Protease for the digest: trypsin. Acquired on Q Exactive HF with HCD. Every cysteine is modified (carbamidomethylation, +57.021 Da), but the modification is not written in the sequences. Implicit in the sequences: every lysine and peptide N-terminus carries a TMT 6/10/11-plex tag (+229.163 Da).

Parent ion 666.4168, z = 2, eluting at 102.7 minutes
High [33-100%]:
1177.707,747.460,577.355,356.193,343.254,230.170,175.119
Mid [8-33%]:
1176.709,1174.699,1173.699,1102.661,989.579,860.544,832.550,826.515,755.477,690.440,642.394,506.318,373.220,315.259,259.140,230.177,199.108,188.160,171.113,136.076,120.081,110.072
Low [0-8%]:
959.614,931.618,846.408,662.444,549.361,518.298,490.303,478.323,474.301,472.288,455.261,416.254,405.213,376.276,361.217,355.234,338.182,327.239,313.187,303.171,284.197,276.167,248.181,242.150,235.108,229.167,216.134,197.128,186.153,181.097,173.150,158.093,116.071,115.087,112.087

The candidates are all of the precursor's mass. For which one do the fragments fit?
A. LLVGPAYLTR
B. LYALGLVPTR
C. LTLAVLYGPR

Answer: B

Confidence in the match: 99%
Ion assignments: 230.170: intact tag; 747.460: b5; 175.119: y1; 343.254: b1; 356.193: y3-NH3; 577.355: b3; 860.544: b6; 989.579: y9; 506.318: b2; 373.220: y3; 315.259: a1; 826.515: y8; 690.440: b4; 832.550: a6; 642.394: y6; 136.076: imm. Y; 171.113: LG internal; 199.108: PT internal; 259.140: y2-NH3; 755.477: y7; 158.093: y1-NH3; 405.213: YALG internal; 959.614: b7; 478.323: a2; 549.361: a3; 472.288: y4; 284.197: LGL internal; 313.187: y6-NH3 2+; 455.261: y4-NH3; 181.097: PT-H2O internal; 662.444: a4; 355.234: ALGL internal; 112.087: imm. R-NH3; 235.108: YA internal; 197.128: VP internal; 931.618: a7; 242.150: ALG internal; 276.167: y2